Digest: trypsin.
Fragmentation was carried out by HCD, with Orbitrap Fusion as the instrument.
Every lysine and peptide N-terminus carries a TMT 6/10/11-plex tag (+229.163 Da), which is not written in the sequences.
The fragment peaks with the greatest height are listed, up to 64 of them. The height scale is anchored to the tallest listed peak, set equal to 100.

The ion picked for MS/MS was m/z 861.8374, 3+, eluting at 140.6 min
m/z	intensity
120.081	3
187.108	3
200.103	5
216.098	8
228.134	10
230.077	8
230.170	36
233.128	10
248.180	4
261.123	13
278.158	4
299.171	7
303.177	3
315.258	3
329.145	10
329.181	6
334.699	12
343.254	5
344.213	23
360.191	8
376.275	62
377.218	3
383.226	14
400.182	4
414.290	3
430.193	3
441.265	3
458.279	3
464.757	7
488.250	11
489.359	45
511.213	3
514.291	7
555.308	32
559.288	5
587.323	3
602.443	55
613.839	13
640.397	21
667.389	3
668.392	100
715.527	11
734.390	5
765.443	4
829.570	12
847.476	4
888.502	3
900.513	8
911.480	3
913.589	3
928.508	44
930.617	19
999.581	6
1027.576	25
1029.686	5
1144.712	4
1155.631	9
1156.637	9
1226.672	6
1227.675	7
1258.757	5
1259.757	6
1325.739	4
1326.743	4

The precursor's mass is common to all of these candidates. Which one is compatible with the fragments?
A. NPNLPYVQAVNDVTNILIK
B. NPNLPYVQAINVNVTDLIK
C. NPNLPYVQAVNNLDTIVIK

It's A: NPNLPYVQAVNDVTNILIK. b and y ions that find a matching peak: 19 for A, 12 for B and 14 for C.

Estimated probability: 99%
Annotated peaks: 200.103 is int(QA), 216.098 is int(TN), 228.134 is int(NL), 230.077 is int(ND), 230.170 is cleaved tag, 233.128 is int(PY-CO), 261.123 is int(PY), 299.171 is int(VQA), 329.145 is int(VND), 329.181 is int(TNI), 344.213 is b(1), 360.191 is int(PYV), 376.275 is y(1), 400.182 is int(AVND), 430.193 is int(NDVT), 441.265 is b(2), 488.250 is int(NLPY), 489.359 is y(2), 555.308 is b(3), 559.288 is int(PYVQA), 602.443 is y(3), 640.397 is a(4), 668.392 is b(4), 715.527 is y(4), 765.443 is b(5), 829.570 is y(5), 900.513 is a(6), 911.480 is b(6)-NH3, 913.589 is y(6)-NH3, 928.508 is b(6), 930.617 is y(6), 999.581 is a(7), 1027.576 is b(7), 1029.686 is y(7), 1144.712 is y(8), 1155.631 is b(8), 1156.637 is b(8) 13C, 1226.672 is b(9), 1227.675 is b(9) 13C, 1258.757 is y(9), 1259.757 is y(9) 13C, 1325.739 is b(10), 1326.743 is b(10) 13C